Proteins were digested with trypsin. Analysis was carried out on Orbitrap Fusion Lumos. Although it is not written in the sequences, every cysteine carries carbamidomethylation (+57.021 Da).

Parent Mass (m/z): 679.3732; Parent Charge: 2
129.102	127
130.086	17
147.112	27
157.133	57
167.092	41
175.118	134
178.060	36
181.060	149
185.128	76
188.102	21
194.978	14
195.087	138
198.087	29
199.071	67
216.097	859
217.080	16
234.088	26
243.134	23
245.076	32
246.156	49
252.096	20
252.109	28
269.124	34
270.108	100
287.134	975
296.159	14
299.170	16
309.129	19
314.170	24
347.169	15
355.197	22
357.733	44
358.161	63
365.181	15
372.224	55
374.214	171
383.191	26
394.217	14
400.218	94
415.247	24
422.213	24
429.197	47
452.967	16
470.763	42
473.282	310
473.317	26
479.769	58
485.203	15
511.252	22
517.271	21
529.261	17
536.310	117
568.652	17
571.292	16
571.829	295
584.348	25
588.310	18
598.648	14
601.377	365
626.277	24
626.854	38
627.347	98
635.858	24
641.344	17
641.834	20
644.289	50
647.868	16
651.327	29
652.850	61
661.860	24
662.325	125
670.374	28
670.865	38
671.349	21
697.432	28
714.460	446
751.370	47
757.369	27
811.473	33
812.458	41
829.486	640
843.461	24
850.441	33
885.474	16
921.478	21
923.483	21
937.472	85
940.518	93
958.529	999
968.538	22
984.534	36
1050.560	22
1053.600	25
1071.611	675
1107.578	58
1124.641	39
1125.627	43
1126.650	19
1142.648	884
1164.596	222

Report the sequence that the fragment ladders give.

Taking the precursor at m/z 679.3732 with its charge of 2+, we get a neutral mass of 1356.732 Da.

y ions in order from the C-terminus, measured from water plus a proton (19.018):
y1 175.118: +156.100 = R
y2 246.156: +71.038 = A
y3 374.214: +128.058 = Q
y4 473.282: +99.068 = V
y5 601.377: +128.095 = K
y6 714.460: +113.083 = L/I
y7 829.486: +115.026 = D
y8 958.529: +129.043 = E
y9 1071.611: +113.082 = L/I
y10 1142.648: +71.037 = A
Last y ion to MH+: 215.09 = possibly N + T, or Q + S

b ions in order from the N-terminus, measured from a proton (1.007):
b2 216.097: +215.090 = possibly N + T, or Q + S
b3 287.134: +71.037 = A
b4 400.218: +113.084 = L/I
b5 529.261: +129.043 = E
b6 644.289: +115.028 = D
b7 757.369: +113.080 = L/I
b9 984.534: +227.165 = possibly K + V
From: last b ion; to: whole peptide (MH+ - H2O); difference: 355.19 = an unread stretch

So far the sequence reads <215.090>ALEDLKVQAR, with masses in place of the unread parts. L = Leu or Ile.

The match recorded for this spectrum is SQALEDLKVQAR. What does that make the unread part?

215.090 = SQ (calculated 215.091)
The peptide's calculated mass is 1356.736 Da.

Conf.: confident
Assigned peaks:
mz,ion
175.118,y1
246.156,y2
374.214,y3
473.282,y4
601.377,y5
714.460,y6
357.733,y6 2+
829.486,y7
415.247,y7 2+
958.529,y8
479.769,y8 2+
1071.611,y9
536.310,y9 2+
1142.648,y10
571.829,y10 2+
635.858,y11 2+
216.097,b2
287.134,b3
400.218,b4
529.261,b5
644.289,b6
757.369,b7
984.534,b9
584.348,y5-NH3
697.432,y6-NH3
811.473,y7-H2O
812.458,y7-NH3
940.518,y8-H2O
470.763,y8-H2O 2+
1053.600,y9-H2O
1124.641,y10-H2O
1125.627,y10-NH3
626.854,y11-H2O 2+
627.347,y11-NH3 2+
198.087,b2-H2O
199.071,b2-NH3
269.124,b3-H2O
270.108,b3-NH3
383.191,b4-NH3
511.252,b5-H2O
626.277,b6-H2O
188.102,a2
372.224,a4
670.374,precursor-H2O 2+
670.865,precursor-NH3 2+
157.133,int AL-CO
185.128,int AL
217.080,int ED-CO
243.134,int LE
245.076,int ED
296.159,int ALE-H2O
299.170,int VQA
314.170,int ALE
358.161,int LED
429.197,int ALED